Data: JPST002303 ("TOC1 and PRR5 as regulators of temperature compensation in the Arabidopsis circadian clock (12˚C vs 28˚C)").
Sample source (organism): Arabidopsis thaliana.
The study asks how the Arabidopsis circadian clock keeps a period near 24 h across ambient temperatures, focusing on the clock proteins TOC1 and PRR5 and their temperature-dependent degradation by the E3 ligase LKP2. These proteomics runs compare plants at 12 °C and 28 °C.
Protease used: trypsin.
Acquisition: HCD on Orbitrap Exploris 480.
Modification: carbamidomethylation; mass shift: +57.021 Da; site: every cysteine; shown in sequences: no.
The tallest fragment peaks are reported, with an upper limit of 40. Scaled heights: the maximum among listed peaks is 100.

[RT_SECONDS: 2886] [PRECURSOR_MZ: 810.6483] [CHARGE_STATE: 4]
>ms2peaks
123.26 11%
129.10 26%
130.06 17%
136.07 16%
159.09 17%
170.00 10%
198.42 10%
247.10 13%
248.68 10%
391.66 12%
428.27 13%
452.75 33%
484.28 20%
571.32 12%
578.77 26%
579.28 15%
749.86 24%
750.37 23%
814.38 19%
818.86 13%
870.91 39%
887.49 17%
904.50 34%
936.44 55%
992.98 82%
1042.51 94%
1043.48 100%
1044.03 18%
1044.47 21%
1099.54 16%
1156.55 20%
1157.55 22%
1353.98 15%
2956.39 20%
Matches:
* KNVAASQDDNIVLMNQYNTSEPPPNAPRR: probable, 90%
Formula: C136H219N43O47S; Monoisotopic mass: 3238.5789 Da; Error: -4.6 ppm; Intensity explained: 70%; Cleavages seen: 10 of 28; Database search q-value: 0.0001; Observed mass: 3238.564 Da; Stretches of unproven order: K1-A5, Q7-N10, N15-Q16, Y17-E21, P22-A26, P27-R29
Annotation: 1043.48 = b10 | 1042.51 = y18^2 | 992.98 = y17^2 | 936.44 = y16^2 | 870.91 = y15^2 | 904.50 = y8 | 452.75 = y8^2 | 578.77 = b11^2 | 749.86 = y13^2 | 750.37 = b14^2 | 1157.55 = b11+i | 484.28 = b5 | 1156.55 = b11 | 887.49 = y8-17 | 136.07 = imm. Y | 428.27 = y3 | 571.32 = b6